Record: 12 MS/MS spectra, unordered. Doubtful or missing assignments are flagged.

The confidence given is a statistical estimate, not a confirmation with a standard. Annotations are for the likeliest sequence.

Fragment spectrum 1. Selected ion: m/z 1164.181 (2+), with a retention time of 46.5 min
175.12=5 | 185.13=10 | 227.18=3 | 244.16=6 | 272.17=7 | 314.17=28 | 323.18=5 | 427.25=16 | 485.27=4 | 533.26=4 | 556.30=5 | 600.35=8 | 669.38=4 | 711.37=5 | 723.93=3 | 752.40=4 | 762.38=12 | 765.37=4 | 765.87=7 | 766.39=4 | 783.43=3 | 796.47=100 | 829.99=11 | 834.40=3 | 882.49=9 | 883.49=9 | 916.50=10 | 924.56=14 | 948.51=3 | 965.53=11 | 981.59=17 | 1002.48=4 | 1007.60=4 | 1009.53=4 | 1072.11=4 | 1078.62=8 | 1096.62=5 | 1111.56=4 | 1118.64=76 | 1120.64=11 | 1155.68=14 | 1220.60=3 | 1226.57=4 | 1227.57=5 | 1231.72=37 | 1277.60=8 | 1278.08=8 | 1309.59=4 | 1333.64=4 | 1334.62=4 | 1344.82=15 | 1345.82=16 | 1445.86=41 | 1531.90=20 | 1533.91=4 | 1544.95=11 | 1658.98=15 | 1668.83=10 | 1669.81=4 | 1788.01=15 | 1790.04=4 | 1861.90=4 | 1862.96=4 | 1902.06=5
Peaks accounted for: {"y1 +R": 175.12, "y2 +P": 272.17, "y5 +SLQ": 600.35, "y7 +PV": 796.47, "y8 +K": 924.56, "y9 +H(cam)": 1118.64, "y10 +I": 1231.72, "y11 +L": 1344.82, "y12 +T": 1445.86, "y13 +V": 1544.95, "y14 +N": 1658.98, "y14²⁺": 829.99, "y15 +E": 1788.01, "y17²⁺ +LL": 1007.60, "y18²⁺ +E": 1072.11, "b2 +IA": 185.13, "b3 +E": 314.17, "b4 +L": 427.25, "b6 +LE": 669.38, "b7 +N": 783.43, "b8 +V": 882.49, "b10 +TL": 1096.62, "b13 +IH(cam)K": 1531.90, "b7-NH3": 766.39, "b9-H2O": 965.53, "b10-H2O": 1078.62, "p-NH3²⁺": 1155.68, "int(LL)": 227.18, "int(H(cam)K)": 323.18, "b8 isotope": 883.49, "y11 isotope": 1345.82}
Peptide call: IAELLENVTLIH(cam)KPVSLQPR (50%) / IAELLENVTLIHK(cam)PVSLQPR (25%) / something else (25%)

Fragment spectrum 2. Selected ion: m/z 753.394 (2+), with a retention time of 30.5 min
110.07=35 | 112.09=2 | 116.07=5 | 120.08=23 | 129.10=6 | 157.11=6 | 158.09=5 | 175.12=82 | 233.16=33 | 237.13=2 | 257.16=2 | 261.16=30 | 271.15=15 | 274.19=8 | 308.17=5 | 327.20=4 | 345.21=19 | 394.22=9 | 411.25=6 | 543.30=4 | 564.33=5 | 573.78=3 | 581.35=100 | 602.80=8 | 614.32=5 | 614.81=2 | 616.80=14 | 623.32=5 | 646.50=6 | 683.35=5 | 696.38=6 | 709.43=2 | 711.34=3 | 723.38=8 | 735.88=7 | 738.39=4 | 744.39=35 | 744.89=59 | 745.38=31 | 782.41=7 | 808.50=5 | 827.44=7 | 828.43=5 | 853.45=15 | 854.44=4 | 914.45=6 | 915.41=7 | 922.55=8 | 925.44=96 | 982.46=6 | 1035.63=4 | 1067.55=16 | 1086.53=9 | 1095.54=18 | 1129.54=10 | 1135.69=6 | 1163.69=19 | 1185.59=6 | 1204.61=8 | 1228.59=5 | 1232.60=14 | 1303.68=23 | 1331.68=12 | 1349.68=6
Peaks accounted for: no assignments
Peptide call: no peptide assigned

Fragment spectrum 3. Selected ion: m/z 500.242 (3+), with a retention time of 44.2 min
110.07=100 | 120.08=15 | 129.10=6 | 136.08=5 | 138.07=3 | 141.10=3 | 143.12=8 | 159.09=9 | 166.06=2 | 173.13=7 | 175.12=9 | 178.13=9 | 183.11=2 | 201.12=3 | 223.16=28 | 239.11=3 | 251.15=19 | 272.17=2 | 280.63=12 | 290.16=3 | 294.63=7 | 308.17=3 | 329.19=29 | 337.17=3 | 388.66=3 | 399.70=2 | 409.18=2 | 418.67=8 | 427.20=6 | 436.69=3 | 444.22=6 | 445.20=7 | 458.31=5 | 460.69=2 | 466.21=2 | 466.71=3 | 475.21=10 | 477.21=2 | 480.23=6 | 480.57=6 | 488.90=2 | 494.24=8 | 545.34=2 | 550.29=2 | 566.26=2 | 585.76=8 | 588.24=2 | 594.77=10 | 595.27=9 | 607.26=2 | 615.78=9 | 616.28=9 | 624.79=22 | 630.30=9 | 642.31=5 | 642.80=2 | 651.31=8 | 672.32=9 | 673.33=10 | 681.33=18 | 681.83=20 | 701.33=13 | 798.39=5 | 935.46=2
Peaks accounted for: {"y1 +R": 175.12, "y2 +P": 272.17, "y3 +G": 329.19, "y4 +D": 444.22, "y5 +W": 630.30, "y11²⁺": 624.79, "y12²⁺ +L": 681.33, "b2 +HL": 251.15, "b3 +G": 308.17, "b5 +LE(ca)": 588.24, "b5²⁺": 294.63, "b6 +I": 701.33, "b7 +P": 798.39, "b7²⁺": 399.70, "b10²⁺ +AWD": 585.76, "y4-NH3": 427.20, "y11-H2O²⁺": 615.78, "y11-NH3²⁺": 616.28, "y12-H2O²⁺": 672.32, "b3-H2O": 290.16, "a2": 223.16, "p-H2O³⁺": 494.24, "immonium H": 110.07, "immonium W": 159.09, "y12²⁺ isotope": 681.83}
Peptide call: HLGLEIPAWDGPR, carrying a calcium ion in place of two protons (+37.947 Da) at an undetermined site (90%)

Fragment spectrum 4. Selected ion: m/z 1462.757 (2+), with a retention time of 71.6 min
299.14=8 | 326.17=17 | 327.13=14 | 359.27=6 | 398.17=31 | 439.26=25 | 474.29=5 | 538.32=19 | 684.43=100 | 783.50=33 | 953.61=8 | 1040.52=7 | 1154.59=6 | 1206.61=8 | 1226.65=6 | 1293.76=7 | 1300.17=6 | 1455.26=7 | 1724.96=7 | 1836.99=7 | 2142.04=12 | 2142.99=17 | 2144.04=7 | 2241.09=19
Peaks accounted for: {"y3 +LVK": 359.27, "y4 +D": 474.29, "y6 +PL": 684.43, "y7 +V": 783.50, "y9 +AV": 953.61, "b2 +YY": 327.13, "b3 +A": 398.17, "b21": 2241.09, "a2": 299.14, "int(PLD)": 326.17, "int(PLDL)": 439.26, "int(PLDLV)": 538.32}
Peptide call: YYALC(cam)GFGGVLSC(pam)GLTHTAVVPLDLVK (30%) / something else (70%)

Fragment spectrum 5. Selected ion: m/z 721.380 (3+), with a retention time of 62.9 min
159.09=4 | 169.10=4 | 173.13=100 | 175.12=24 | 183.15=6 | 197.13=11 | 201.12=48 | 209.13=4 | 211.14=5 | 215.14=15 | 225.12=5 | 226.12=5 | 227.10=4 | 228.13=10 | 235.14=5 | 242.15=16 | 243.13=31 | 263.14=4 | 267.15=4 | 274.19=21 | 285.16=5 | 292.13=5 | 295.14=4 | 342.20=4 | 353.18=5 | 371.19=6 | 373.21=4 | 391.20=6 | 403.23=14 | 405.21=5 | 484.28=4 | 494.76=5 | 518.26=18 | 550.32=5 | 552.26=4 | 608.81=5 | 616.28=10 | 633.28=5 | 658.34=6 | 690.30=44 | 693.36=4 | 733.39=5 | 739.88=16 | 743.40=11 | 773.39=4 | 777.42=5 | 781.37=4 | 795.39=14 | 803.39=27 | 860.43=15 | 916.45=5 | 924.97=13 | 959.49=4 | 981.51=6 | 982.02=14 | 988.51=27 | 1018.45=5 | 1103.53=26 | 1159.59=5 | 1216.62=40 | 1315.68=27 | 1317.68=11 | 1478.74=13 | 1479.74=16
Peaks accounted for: {"y1 +R": 175.12, "y2 +V": 274.19, "y3 +E": 403.23, "y4 +D": 518.26, "y5 +D": 633.28, "y6 +G": 690.30, "y7 +L": 803.39, "y8 +K(cam)": 988.51, "y8²⁺": 494.76, "y9 +D": 1103.53, "y9²⁺": 552.26, "y10 +L": 1216.62, "y10²⁺": 608.81, "y11 +V": 1315.68, "y11²⁺": 658.34, "y12 +Y": 1478.74, "y12²⁺": 739.88, "y14²⁺ +LQ": 860.43, "y15²⁺ +E": 924.97, "y16²⁺ +L": 981.51, "b2 +TV": 201.12, "y13-NH3²⁺": 795.39, "y15-NH3²⁺": 916.45, "a2": 173.13, "int(LE-CO)": 215.14, "int(LE-H2O)": 225.12, "int(YV-CO)": 235.14, "int(LQ)": 242.15, "int(LE)": 243.13, "int(YV)": 263.14, "int(QY)": 292.13, "int(VLE)": 342.20, "int(ELQ-H2O)": 353.18, "int(ELQ)": 371.19, "int(QYV)": 391.20, "int(LQY)": 405.21, "int(LELQ)": 484.28, "y16²⁺ isotope": 982.02, "y12 isotope": 1479.74}
Peptide call: TVLELQYVLDK(cam)LGDDEVR (90%)

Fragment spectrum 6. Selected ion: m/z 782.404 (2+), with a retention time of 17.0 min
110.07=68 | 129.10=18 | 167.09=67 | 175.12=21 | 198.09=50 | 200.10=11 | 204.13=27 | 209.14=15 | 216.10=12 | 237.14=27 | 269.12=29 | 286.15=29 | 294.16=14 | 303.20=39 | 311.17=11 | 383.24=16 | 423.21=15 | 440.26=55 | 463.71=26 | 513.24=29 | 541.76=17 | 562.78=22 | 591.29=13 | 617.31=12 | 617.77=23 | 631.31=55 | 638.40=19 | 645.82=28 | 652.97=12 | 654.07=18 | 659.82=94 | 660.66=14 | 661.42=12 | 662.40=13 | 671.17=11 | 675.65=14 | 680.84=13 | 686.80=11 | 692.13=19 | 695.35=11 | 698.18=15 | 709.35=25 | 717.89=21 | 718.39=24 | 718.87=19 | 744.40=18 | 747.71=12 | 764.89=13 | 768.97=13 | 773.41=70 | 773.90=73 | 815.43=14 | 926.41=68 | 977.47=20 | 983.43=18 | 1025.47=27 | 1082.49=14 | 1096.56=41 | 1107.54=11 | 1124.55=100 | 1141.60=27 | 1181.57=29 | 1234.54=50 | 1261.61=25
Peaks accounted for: no assignments
Peptide call: none found

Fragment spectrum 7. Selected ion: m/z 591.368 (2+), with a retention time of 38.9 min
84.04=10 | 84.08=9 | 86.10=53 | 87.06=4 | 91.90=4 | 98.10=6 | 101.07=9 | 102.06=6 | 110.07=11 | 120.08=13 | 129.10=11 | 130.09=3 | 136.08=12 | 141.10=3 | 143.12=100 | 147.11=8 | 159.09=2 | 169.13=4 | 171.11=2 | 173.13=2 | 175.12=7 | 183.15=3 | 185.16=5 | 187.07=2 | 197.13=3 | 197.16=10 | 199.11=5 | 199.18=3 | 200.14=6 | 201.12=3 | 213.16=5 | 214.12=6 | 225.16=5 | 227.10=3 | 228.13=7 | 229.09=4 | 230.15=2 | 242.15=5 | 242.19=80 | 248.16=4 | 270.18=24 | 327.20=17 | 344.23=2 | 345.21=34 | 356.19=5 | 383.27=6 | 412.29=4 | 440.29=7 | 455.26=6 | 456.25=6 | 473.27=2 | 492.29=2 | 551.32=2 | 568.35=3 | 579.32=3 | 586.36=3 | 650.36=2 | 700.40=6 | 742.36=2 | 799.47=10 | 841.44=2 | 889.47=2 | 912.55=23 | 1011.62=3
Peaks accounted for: {"y1 +K": 147.11, "y2 +T": 248.16, "y3 +P": 345.21, "y4 +Q": 473.27, "y5 +L": 586.36, "y6 +N": 700.40, "y7 +V": 799.47, "y8 +I": 912.55, "y9 +V": 1011.62, "b1 +(cam)-L": 171.11, "b2 +V": 270.18, "b3 +I": 383.27, "y1-H2O": 129.10, "y1-NH3": 130.09, "y2-H2O": 230.15, "y3-H2O": 327.20, "y4-H2O": 455.26, "y4-NH3": 456.25, "y5-H2O": 568.35, "a1": 143.12, "a2": 242.19, "int(VI-CO)": 185.16, "int(PT)": 199.11, "int(NL-CO)": 200.14, "int(VI)": 213.16, "int(VN)": 214.12, "int(NL)": 228.13, "int(LQ)": 242.15, "int(NLQ)": 356.19, "int(IVNL)": 440.29, "immonium Q-NH3": 84.04, "immonium K-NH3": 84.08, "immonium L/I": 86.10, "immonium N": 87.06, "immonium Q": 101.07}
Peptide call: (cam)-LVIVNLQPTK (90%)

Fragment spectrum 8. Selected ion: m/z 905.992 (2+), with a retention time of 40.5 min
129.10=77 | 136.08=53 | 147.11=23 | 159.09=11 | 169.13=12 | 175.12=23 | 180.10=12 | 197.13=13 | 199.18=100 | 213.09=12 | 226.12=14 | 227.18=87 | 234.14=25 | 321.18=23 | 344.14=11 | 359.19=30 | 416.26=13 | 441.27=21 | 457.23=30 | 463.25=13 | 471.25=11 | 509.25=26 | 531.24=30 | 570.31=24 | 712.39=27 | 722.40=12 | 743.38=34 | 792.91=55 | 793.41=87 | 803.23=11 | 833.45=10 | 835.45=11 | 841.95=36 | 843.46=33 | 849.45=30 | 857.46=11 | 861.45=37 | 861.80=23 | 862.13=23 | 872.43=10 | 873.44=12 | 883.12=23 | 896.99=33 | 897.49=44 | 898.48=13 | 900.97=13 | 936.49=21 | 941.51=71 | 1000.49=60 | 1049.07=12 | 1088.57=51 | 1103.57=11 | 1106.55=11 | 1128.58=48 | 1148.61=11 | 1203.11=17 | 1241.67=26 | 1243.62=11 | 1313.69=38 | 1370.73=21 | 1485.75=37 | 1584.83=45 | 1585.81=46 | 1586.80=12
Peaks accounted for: {"y1 +K": 147.11, "y2 +S": 234.14, "y3 +S": 321.18, "y5 +ST": 509.25, "y8 +E(na)VI": 872.43, "y9 +Q": 1000.49, "y10 +K": 1128.58, "y11 +L": 1241.67, "y12 +E": 1370.73, "y13 +D": 1485.75, "y13²⁺": 743.38, "y14 +V": 1584.83, "y14²⁺": 792.91, "y15²⁺ +I": 849.45, "b2 +II": 227.18, "b4 +VD": 441.27, "b5 +E": 570.31, "y1-H2O": 129.10, "a2": 199.18, "p-H2O²⁺": 896.99, "p-NH3²⁺": 897.49, "int(VDE)": 344.14, "int(IVDE)": 457.23, "y14²⁺ isotope": 793.41, "y8 isotope": 873.44}
Peptide call: IIVDELKQEVISTSSK with a sodium ion in place of a proton (+21.982 Da); the site is not settled (90%)

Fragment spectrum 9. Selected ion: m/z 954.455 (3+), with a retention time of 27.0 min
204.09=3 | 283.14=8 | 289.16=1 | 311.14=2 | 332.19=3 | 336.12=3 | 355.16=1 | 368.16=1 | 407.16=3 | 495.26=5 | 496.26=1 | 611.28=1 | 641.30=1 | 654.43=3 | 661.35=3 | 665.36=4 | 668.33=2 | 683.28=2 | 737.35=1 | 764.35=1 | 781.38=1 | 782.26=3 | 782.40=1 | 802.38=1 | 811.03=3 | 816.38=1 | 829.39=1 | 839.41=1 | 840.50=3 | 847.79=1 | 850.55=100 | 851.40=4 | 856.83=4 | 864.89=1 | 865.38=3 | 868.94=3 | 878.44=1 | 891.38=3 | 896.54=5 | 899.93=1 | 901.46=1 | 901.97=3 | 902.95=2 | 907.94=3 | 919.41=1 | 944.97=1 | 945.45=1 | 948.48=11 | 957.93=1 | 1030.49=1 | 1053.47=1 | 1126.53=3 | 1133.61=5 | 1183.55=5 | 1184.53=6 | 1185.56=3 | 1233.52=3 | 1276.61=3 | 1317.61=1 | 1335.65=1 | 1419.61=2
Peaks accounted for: {"y3 +GQK": 332.19, "y4 +Y": 495.26, "y6 +AV": 665.36, "y9 +PAD": 948.48, "y13": 1335.65, "y13²⁺": 668.33, "y17²⁺": 839.41, "y18²⁺ +H": 907.94, "b2 +FY": 311.14, "b3 +G": 368.16, "b4 +K": 496.26, "b10": 1183.55, "y16-NH3²⁺": 802.38, "y20-NH3²⁺": 1030.49, "a2": 283.14, "int(PADA)": 355.16}
Peptide call: FYGKNSSYVHGGLDSN(deam)GKPADAVYGQK isolated at M+1 (90%)

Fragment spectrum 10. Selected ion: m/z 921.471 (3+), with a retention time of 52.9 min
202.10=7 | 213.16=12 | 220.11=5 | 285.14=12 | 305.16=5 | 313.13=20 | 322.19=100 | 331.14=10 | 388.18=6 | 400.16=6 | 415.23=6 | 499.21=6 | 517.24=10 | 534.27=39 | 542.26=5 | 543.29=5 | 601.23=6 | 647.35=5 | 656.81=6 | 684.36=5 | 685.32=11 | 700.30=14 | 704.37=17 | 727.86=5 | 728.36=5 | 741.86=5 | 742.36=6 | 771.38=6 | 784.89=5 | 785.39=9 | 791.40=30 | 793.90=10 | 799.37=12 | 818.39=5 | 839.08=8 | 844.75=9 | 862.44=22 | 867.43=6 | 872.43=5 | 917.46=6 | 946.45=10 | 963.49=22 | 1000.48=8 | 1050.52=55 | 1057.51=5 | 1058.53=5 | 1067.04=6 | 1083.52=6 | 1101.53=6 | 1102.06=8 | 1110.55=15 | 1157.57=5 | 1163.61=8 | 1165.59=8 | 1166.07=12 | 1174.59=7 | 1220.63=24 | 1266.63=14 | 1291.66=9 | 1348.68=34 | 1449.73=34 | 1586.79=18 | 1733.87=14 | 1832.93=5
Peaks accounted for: no assignments
Peptide call: unidentified

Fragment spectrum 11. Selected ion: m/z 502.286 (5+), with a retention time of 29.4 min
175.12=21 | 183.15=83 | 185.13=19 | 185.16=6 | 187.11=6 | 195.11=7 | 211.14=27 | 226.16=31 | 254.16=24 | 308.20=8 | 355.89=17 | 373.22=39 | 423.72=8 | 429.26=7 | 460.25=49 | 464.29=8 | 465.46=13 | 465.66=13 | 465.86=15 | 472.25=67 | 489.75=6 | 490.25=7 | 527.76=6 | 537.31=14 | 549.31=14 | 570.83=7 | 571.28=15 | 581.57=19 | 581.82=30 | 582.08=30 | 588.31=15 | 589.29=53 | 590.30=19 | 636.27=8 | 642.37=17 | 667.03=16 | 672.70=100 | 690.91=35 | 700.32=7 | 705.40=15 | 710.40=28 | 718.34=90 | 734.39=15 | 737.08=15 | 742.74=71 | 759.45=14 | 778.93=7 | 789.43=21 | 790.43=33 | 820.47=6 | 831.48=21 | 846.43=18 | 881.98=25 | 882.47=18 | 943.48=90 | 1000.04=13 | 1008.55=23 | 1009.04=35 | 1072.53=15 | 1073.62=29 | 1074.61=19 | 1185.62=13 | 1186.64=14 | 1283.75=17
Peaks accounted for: {"y1 +R": 175.12, "y3 +PT": 373.22, "y3²⁺": 187.11, "y4 +S": 460.25, "y5 +E": 589.29, "y6 +E": 718.34, "y7 +K": 846.43, "y7²⁺": 423.72, "y8 +P": 943.48, "y8²⁺": 472.25, "y9 +E": 1072.53, "y10 +L": 1185.62, "y12²⁺ +PK(cam)": 734.39, "y15²⁺ +PPT": 881.98, "y15³⁺": 588.31, "y17²⁺ +PR": 1008.55, "y17³⁺": 672.70, "y18³⁺ +L": 710.40, "y19³⁺ +P": 742.74, "y20⁵⁺ +P": 465.46, "b2 +AL": 185.13, "b15²⁺": 831.48, "y5-H2O": 571.28, "y6-H2O": 700.32, "y9-H2O²⁺": 527.76, "y17-NH3²⁺": 1000.04, "int(LP-CO)": 183.15, "int(PP)": 195.11, "int(LP)": 211.14, "int(PK)": 226.16, "int(PR)": 254.16, "int(LPP)": 308.20, "int(PLPR)": 464.29, "int(PRPPT)": 549.31, "y20⁵⁺ isotope": 465.66, "y20⁵⁺ 2nd isotope": 465.86}
Peptide call: ALPPLPRPPTPK(cam)LEPKEESPTR (70%) / something else (30%)

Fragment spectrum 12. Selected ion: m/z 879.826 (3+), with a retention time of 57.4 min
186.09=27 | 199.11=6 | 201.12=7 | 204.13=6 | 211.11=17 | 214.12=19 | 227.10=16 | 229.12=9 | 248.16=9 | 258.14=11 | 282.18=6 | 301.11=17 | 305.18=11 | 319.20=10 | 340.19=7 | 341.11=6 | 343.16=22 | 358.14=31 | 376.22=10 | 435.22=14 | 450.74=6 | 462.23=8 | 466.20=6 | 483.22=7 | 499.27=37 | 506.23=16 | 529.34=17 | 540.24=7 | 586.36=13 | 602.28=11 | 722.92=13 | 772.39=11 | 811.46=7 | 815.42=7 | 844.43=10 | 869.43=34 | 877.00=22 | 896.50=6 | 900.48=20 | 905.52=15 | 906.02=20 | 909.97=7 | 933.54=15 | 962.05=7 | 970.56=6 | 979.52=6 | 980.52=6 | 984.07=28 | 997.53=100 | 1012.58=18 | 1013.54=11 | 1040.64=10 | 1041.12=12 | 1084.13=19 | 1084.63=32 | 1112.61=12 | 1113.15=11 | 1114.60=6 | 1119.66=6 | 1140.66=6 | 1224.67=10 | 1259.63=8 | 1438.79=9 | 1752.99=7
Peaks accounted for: {"y2 +TK": 248.16, "y3 +A": 319.20, "y5 +PL": 529.34, "y17": 1752.99, "y17²⁺": 877.00, "y18²⁺ +L": 933.54, "y19²⁺ +T": 984.07, "y21²⁺ +SI": 1084.13, "y22²⁺ +L": 1140.66, "b2 +NA": 186.09, "b3 +D(cam)": 358.14, "b7": 772.39, "b3-NH3": 341.11, "b5-H2O": 540.24, "int(PLA)": 282.18, "y21²⁺ isotope": 1084.63}
Peptide call: NAD(cam)LSITLGTSLQIRPSGNLPLATK (35%) / something else (65%)

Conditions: Derived from Homo sapiens. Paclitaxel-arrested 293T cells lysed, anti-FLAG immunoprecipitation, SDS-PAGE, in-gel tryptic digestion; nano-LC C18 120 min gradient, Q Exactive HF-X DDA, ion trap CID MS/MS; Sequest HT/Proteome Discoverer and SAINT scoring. Experimental condition: strain: HEK293T; material: cells; treatment: paclitaxel (mitotic arrest); time: mitosis; medium: DMEM with 10% fetal bovine serum; extract: anti-FLAG immunoprecipitation, in-gel digest. Proteolysis: trypsin. The peptide ions were fragmented by HCD.